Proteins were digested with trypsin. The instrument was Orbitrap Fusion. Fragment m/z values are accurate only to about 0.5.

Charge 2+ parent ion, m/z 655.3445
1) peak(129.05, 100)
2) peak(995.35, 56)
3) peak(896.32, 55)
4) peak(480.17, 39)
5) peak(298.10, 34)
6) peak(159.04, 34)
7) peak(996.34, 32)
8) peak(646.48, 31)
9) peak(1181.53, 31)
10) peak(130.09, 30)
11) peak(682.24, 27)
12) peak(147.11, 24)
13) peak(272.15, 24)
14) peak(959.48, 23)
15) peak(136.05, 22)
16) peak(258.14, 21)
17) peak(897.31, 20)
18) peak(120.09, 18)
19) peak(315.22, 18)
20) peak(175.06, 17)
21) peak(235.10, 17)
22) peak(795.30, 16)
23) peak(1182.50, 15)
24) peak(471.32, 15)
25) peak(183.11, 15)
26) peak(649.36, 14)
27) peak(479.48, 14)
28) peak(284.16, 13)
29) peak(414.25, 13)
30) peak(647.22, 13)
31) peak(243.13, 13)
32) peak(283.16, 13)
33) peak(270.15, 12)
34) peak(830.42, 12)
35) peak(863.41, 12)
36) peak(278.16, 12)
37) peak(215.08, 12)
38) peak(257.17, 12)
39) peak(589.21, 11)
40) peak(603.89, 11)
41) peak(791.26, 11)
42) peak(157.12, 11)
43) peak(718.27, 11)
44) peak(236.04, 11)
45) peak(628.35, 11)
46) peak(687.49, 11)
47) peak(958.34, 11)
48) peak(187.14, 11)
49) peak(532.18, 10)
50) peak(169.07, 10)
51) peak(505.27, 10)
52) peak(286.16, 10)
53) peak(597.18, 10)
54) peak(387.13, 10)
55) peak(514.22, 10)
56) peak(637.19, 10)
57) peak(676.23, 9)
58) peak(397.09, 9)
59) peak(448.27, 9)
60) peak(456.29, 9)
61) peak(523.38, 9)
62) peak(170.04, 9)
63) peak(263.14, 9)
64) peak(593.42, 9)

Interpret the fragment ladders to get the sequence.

For precursor m/z 655.3445 and charge 2+: neutral mass 1308.674 Da.

Reading the y ions from the C-terminus, with water plus a proton (19.018) as the start:
y1 147.11: +128.09 = K/Q
y2 278.16: +131.05 = M
y4 480.17: +202.01 = perhaps A + M, or D + S, or T + T (order unknown)
y6 682.24: +202.07 = perhaps A + M, or D + S, or T + T (order unknown)
y7 795.30: +113.06 = L/I
y8 896.32: +101.02 = T
y9 995.35: +99.03 = V
y10 1181.53: +186.18 = W
The gap from the last y ion to the whole peptide (MH+) is 128.15, which corresponds to K/Q

b ladder (N-terminus first), start = proton (1.007):
b2 315.22: +314.21 = perhaps K/Q + W (order unknown)
b3 414.25: +99.03 = V
b5 628.35: +214.10 = perhaps D + V, or L/I + T (order unknown)
b7 830.42: +202.07 = perhaps A + M, or D + S, or T + T (order unknown)

Partial sequence: (K/Q)WVTL[202.07][202.01]M(K/Q). L stands for leucine or isoleucine, which have the same mass.

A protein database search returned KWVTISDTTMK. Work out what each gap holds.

The gap of 202.07 is SD, calculated 202.059.
The gap of 202.01 is TT, calculated 202.095.
The peptide's calculated mass is 1308.675 Da.

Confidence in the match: 0.99
Assigned peaks: 129.05 (y1-H2O), 147.11 (y1), 159.04 (imm. W), 278.16 (y2), 298.10 (b2-NH3 or y5^2+), 315.22 (b2), 397.09 (b3-NH3), 414.25 (b3), 480.17 (y4), 628.35 (b5), 646.48 (p-H2O^2+), 682.24 (y6), 795.30 (y7), 830.42 (b7), 896.32 (y8), 897.31 (y8 isotope), 995.35 (y9), 996.34 (y9 isotope), 1181.53 (y10), 1182.50 (y10 isotope)